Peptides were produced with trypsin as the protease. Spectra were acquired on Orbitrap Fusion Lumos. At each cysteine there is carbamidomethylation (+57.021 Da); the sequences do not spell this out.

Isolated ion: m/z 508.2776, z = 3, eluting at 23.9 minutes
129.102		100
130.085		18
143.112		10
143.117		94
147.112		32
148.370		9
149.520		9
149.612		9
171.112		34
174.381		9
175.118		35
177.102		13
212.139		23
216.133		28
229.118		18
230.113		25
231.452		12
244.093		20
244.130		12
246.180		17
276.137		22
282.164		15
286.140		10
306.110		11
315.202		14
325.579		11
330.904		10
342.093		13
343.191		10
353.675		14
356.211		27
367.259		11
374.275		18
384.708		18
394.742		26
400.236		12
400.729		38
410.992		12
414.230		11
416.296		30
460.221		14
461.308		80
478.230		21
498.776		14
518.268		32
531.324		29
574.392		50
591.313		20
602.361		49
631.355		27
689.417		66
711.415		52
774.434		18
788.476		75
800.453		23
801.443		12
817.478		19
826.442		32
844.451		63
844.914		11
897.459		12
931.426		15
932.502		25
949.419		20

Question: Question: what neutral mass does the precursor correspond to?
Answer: M = (m/z − 1.00728) × 3 = 1521.811 Da.

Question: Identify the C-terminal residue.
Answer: Lysine, written K.

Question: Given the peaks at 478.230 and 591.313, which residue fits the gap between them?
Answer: Spacing 113.083 -> leucine or isoleucine (L/I), residue mass 113.084.

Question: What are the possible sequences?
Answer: M(ox)KTTIDQDISKVK - high

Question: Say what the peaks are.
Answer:
129.102: y1-18
461.308: y4
689.417: y6
574.392: y5
400.729: y7-17(2+)
147.112: y1
932.502: y8
800.453: y7-17
212.139: b2-64
276.137: b2
478.230: b4
591.313: b5
949.419: b8
817.478: y7
130.085: y1-17
374.275: y3
246.180: y2
931.426: b8-18
460.221: b4-18
315.202: internal SKV
353.675: b6(2+)
400.236: y7-18(2+)

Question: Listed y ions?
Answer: y1, y2, y3, y4, y5, y6, y7 and y8.

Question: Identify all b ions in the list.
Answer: b2, b4, b5, b6 and b8.

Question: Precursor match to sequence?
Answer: The calculated value is m/z 508.2764, and the resulting error is +2.4 ppm.